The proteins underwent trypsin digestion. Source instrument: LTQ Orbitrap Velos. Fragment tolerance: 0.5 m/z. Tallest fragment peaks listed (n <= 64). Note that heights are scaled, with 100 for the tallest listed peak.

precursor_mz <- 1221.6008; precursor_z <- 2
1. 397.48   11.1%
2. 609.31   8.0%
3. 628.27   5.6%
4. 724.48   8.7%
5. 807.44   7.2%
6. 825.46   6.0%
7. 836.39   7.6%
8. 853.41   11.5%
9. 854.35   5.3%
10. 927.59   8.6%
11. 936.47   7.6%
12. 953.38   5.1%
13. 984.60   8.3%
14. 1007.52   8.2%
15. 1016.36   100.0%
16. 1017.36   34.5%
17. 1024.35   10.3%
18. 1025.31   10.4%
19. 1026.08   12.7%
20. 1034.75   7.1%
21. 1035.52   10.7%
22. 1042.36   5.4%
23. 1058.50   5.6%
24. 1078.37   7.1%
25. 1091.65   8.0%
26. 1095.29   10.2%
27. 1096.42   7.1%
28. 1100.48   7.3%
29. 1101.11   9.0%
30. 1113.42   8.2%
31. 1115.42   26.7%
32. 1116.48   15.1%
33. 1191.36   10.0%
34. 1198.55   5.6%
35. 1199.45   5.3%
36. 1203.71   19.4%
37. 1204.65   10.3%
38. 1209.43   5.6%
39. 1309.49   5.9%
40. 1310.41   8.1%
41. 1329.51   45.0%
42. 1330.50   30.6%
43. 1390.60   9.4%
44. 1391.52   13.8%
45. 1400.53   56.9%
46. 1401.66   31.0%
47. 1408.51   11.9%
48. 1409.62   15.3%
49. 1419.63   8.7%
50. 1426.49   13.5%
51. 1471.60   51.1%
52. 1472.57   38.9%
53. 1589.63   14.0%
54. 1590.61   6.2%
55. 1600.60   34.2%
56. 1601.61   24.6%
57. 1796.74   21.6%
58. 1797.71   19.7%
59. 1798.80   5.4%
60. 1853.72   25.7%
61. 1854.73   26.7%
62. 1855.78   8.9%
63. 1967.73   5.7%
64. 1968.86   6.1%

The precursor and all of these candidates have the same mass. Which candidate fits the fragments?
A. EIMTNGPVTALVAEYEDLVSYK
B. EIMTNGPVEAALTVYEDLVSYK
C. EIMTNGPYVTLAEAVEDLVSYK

Best fit: B
How many b and y ions match? 15 for A, 21 for B and 13 for C.

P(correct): 90%
Annotation: 609.31: y5, 853.41: y7, 1016.36: y8, 1115.42: y9, 1329.51: y11, 1400.53: y12, 1471.60: y13, 1600.60: y14, 1796.74: y16, 1853.72: y17, 927.59: y17^2+, 1967.73: y18, 984.60: y18^2+, 1034.75: y19^2+, 1100.48: y20^2+, 1042.36: b10, 1113.42: b11, 1426.49: b14, 1589.63: b15, 836.39: y7-NH3, 1026.08: y19-H2O^2+, 628.27: b6-H2O, 953.38: b9-H2O, 1024.35: b10-H2O, 1025.31: b10-NH3, 1095.29: b11-H2O, 1209.43: b12-NH3, 1309.49: b13-H2O, 1310.41: b13-NH3, 1408.51: b14-H2O, 1409.62: b14-NH3, 854.35: y7 isotope, 1017.36: y8 isotope, 1116.48: y9 isotope, 1330.50: y11 isotope, 1401.66: y12 isotope, 1472.57: y13 isotope, 1590.61: b15 isotope, 1601.61: y14 isotope, 1797.71: y16 isotope, 1854.73: y17 isotope, 1968.86: y18 isotope